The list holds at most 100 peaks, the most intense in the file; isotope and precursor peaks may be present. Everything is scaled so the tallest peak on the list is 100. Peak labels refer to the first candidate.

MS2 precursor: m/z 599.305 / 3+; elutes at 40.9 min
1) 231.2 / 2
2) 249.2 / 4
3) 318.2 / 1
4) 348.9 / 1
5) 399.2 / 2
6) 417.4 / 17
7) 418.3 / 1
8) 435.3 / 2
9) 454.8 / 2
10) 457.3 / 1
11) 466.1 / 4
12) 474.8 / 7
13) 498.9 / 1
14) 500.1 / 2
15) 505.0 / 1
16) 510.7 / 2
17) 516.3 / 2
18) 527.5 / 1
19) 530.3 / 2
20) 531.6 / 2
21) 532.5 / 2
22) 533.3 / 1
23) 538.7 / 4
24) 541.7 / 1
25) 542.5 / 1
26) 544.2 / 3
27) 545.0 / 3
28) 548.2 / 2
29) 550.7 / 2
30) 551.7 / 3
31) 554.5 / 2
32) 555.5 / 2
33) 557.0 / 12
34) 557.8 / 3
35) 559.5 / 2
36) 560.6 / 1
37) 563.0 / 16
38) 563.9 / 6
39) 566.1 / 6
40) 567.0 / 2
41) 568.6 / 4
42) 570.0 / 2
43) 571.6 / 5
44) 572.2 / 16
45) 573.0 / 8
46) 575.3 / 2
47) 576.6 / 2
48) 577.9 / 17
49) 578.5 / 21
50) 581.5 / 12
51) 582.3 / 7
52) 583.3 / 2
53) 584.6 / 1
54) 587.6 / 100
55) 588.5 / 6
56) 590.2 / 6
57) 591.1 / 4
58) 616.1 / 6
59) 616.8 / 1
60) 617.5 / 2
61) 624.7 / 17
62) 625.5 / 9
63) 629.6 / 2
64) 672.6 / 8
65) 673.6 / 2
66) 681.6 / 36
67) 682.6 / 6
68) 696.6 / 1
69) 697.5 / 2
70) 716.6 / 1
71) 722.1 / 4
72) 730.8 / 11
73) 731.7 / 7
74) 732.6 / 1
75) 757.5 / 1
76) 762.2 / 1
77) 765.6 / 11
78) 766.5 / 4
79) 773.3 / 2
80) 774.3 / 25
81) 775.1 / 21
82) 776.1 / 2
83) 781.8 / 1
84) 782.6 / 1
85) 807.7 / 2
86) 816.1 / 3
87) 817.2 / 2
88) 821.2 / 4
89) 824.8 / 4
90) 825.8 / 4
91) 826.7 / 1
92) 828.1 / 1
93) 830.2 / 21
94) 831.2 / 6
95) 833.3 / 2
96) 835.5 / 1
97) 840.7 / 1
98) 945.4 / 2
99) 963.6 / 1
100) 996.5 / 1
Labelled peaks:
474.8  y8++
624.7  y11++
681.6  y12++
730.8  y13++
774.3  y14++
249.2  b2
765.6  y14-H2O++
530.3  b5-H2O
Candidate sequences:
1. M[Oxidation]TSVIGQDN[Deamidated]HHVLLSK (0.95)
Mods: oxidation on M1 and deamidation on N9 | Cleavages seen: 5 of 15 | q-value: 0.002 | Neutral mass: 1794.893 Da

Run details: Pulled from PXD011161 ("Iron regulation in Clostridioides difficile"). The specimen is from Clostridioides difficile 050-P50-2011. Conditions of this sample: material: cells (cytoplasmic proteome); genotype: wild type; treatment: high iron; dose: 15 µM iron; time: exponential growth phase; medium: Clostridium difficile minimal medium (CDMM). The digesting enzyme was trypsin. Peptides were fragmented with CID and the spectra were recorded on LTQ Orbitrap Elite. Fragment masses are of low resolution, good to about 0.5 m/z.